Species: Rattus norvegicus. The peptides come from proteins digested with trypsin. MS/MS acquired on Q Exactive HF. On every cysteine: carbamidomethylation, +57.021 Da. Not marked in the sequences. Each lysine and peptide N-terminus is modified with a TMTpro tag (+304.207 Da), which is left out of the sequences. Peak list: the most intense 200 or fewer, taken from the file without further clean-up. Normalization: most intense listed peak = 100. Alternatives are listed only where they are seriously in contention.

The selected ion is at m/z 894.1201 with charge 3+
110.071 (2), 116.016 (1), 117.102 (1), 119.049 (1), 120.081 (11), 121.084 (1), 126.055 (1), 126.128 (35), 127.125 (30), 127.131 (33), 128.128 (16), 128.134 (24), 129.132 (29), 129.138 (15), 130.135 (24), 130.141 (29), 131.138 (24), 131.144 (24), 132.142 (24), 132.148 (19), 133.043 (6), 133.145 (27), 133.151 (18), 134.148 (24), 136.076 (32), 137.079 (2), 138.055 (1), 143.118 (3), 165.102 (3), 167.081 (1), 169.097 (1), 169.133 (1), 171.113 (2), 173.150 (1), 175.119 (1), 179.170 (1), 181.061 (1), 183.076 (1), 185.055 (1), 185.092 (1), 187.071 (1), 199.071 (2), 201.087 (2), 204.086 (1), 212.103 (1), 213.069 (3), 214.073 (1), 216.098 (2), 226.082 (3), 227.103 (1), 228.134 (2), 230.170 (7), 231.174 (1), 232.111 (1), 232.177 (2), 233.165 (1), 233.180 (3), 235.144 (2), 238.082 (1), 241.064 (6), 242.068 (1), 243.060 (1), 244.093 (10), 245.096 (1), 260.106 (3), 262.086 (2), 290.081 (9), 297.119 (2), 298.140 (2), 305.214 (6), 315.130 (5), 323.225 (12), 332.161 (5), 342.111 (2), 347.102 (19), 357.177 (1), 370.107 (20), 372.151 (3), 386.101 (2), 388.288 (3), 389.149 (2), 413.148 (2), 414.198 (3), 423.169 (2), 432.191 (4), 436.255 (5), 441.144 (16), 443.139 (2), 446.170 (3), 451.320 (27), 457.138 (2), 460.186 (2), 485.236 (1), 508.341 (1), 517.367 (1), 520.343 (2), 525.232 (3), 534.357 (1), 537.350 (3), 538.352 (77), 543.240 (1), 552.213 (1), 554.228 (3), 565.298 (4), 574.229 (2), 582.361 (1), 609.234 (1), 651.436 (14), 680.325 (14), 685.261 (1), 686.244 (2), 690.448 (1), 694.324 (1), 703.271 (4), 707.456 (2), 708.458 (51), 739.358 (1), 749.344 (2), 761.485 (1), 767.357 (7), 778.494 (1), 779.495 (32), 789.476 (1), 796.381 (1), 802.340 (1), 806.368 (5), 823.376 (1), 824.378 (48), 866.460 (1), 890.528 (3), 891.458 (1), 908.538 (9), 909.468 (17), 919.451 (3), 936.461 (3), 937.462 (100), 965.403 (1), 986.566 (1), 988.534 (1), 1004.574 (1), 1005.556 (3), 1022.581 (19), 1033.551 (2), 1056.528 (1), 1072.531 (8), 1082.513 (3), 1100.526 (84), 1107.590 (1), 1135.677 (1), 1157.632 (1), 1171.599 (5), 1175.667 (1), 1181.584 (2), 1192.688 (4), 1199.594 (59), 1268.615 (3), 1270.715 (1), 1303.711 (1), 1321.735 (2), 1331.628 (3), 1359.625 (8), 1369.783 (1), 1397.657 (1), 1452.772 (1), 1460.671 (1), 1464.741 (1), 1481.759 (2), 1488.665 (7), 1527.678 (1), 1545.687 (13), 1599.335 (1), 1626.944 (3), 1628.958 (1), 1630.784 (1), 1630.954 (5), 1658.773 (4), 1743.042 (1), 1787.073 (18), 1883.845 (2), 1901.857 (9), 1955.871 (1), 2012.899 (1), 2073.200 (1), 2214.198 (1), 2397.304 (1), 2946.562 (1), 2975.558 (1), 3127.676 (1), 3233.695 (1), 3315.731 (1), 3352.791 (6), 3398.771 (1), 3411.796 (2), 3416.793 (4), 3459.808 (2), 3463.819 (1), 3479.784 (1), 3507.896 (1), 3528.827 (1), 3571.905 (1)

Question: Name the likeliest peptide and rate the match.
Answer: MEDSGIYVCEGINEAGISK
Certainty: very high

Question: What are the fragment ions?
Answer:
126.128: reporter
127.125: reporter
127.131: reporter
128.128: reporter
128.134: reporter
129.132: reporter
129.138: reporter
130.135: reporter
130.141: reporter
131.138: reporter
131.144: reporter
132.142: reporter
132.148: reporter
133.043: immonium C(cam)
133.145: reporter
133.151: reporter
134.148: reporter
136.076: immonium Y
137.079: immonium Y 13C
143.118: internal-GI-CO
171.113: internal-GI
183.076: internal-EA-H2O
187.071: internal-EG
201.087: internal-EA
216.098: internal-NE-CO
226.082: internal-NE-H2O
228.134: internal-IN
232.111: internal-VC-CO
244.093: internal-NE
245.096: internal-NE 13C
260.106: internal-VC
262.086: internal-CE-CO
290.081: internal-CE
297.119: internal-NEA-H2O
305.214: cleaved tag
315.130: internal-NEA
347.102: internal-CEG
357.177: internal-INE
372.151: internal-NEAG
389.149: internal-VCE
414.198: internal-EGIN
423.169: internal-YVC
436.255: b1+
446.170: internal-VCEG
451.320: y1+
460.186: internal-CEGI
520.343: y2-H2O+
538.352: y2+
552.213: internal-YVCE
565.298: b2+
651.436: y3+
680.325: b3+
690.448: y4-H2O+
708.458: y4+
739.358: a4+
749.344: b4-H2O+
761.485: y5-H2O+
767.357: b4+
779.495: y5+
796.381: a5+
806.368: b5-H2O+
824.378: b5+
890.528: y6-H2O+
908.538: y6+
909.468: a6+
919.451: b6-H2O+
937.462: b6+
1004.574: y7-H2O+
1005.556: y7-NH3+
1022.581: y7+
1072.531: a7+
1082.513: b7-H2O+
1100.526: b7+
1171.599: a8+
1175.667: y9-NH3+
1181.584: b8-H2O+
1192.688: y9+
1199.594: b8+
1303.711: y10-H2O+
1321.735: y10+
1331.628: a9+
1359.625: b9+
1460.671: a10+
1464.741: y11-NH3+
1481.759: y11+
1488.665: b10+
1527.678: b11-H2O+
1545.687: b11+
1630.784: a12+
1658.773: b12+
1883.845: b14-H2O+
1901.857: b14+
1955.871: b15-NH3+
2012.899: b16-NH3+

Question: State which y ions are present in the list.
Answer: y1, y2, y3, y4, y5, y6, y7, y9, y10 and y11.

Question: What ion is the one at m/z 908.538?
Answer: At m/z 908.538 the ion is y6+, which denotes the last 6 residues (EAGISK), charge 1+.